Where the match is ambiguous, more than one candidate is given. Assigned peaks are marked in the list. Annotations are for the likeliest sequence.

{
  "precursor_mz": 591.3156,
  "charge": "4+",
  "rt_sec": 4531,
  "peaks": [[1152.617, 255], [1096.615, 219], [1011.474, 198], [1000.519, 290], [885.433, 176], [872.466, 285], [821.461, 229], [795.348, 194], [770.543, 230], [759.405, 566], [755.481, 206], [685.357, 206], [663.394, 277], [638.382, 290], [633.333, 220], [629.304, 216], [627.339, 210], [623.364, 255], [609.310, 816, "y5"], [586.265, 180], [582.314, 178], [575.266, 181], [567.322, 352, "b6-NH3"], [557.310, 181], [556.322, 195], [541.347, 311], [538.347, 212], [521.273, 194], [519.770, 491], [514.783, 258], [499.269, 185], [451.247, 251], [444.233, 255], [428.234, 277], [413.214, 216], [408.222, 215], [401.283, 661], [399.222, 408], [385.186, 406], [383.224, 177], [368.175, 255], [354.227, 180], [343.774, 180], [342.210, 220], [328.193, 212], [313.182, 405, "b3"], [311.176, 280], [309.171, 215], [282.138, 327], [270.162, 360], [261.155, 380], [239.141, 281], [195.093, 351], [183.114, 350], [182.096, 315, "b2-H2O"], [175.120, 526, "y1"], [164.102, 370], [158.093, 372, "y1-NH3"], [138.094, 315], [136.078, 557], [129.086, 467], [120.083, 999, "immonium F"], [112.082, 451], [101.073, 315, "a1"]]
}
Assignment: QAISLAVNRDEITQTIFEGTR
Conf.: 60%
Observed mass: 2361.233 Da

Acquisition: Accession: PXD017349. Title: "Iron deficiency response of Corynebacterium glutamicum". Sample from Corynebacterium glutamicum ATCC 13032. Conditions of this sample: strain: ATCC 13032; genotype: wild type; material: cells; medium: glucose minimal medium; time: late exponential phase; treatment: regular iron; dose: 36 µM iron. Digest: trypsin. The mass spectrometer was TripleTOF 6600.